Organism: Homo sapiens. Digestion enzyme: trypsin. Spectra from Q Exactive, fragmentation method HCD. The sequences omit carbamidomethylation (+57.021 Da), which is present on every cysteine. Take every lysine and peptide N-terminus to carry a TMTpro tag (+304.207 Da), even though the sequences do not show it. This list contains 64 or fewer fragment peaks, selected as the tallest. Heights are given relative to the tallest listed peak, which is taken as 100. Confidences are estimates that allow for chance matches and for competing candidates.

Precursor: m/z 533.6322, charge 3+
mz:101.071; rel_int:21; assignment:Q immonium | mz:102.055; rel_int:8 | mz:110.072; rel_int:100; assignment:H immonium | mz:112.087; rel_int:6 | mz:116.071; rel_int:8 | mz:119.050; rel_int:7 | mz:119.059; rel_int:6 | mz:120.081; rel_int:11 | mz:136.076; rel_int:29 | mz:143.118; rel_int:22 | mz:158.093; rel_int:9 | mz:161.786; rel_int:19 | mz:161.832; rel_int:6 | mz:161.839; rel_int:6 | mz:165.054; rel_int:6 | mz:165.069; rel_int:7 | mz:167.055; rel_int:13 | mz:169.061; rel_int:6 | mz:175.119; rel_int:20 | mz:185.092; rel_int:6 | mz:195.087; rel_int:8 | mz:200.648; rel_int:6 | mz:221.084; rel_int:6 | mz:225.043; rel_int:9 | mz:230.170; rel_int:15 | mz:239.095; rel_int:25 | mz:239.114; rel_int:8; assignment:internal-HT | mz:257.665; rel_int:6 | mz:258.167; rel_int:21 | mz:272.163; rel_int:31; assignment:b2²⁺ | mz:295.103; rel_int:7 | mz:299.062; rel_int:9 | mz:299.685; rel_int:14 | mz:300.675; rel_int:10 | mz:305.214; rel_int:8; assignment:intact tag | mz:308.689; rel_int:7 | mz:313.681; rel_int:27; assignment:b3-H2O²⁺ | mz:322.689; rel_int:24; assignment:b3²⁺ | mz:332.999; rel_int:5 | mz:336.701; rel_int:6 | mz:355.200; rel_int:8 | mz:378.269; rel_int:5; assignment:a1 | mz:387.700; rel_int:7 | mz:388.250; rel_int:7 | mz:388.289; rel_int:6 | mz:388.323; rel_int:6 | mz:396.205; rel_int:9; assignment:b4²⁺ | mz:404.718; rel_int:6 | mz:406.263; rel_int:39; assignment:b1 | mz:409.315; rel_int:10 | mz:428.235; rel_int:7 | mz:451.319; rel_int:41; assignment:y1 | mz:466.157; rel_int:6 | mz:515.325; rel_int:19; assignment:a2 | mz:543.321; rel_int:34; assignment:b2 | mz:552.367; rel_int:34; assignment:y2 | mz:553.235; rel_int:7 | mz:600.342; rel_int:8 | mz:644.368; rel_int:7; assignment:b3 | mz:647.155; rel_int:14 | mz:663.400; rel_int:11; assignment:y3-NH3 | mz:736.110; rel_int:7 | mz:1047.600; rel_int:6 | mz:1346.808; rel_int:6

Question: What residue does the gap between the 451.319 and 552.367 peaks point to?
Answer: The separation is 101.048, consistent with threonine (T) at residue mass 101.048.

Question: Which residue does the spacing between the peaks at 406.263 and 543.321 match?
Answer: Observed difference: 137.058. Matching residue: histidine (H). Residue mass: 137.059.

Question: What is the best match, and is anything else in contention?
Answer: THTM[Oxidation]QQTK
Posterior probability: 0.98